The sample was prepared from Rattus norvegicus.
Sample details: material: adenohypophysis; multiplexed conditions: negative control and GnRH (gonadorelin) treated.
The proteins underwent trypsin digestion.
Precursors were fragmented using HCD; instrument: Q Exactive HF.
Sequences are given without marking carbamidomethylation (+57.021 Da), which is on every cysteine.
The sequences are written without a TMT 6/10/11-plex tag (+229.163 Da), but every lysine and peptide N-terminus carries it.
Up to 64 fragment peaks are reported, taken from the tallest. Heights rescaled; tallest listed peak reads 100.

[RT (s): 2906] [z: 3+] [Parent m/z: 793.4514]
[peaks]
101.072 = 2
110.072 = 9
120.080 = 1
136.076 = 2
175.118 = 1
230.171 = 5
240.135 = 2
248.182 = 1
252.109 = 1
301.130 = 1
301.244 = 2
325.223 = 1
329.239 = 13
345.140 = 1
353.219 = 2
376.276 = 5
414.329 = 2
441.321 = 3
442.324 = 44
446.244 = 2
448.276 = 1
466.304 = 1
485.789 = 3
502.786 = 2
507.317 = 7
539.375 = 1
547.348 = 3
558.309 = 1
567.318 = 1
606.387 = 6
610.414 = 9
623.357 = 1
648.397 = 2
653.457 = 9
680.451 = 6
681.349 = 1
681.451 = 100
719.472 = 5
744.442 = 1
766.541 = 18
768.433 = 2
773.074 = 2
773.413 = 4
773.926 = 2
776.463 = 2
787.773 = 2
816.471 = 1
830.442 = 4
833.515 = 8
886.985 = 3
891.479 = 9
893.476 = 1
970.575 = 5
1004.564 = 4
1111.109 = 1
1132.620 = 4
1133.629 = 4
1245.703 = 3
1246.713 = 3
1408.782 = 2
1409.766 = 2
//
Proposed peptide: AFVTQDIQLYHNLVMK, 99%
Chemical formula: C104[13C]8H178N24[15N]2O28S
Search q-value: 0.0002
Measured neutral mass: 2377.332 Da
Residues the ladder does not order: A1-F2
Explained peaks:
110.07  immonium H
891.48  b6
833.52  y5
507.32  y2
606.39  y3
230.17  tag ion
719.47  y4
970.58  y6
376.28  y1
1133.63  y7
1132.62  b8
773.41  b11++
830.44  b12++
1004.56  b7
547.35  b3
886.99  b13++
1246.71  y8
1245.70  b9
485.79  y6++
1408.78  b10
787.77  parent-NH3+++
136.08  immonium Y
776.46  b5
648.40  b4
101.07  immonium Q
448.28  b2
744.44  y10++
345.14  internal TQD
567.32  y7++
120.08  immonium F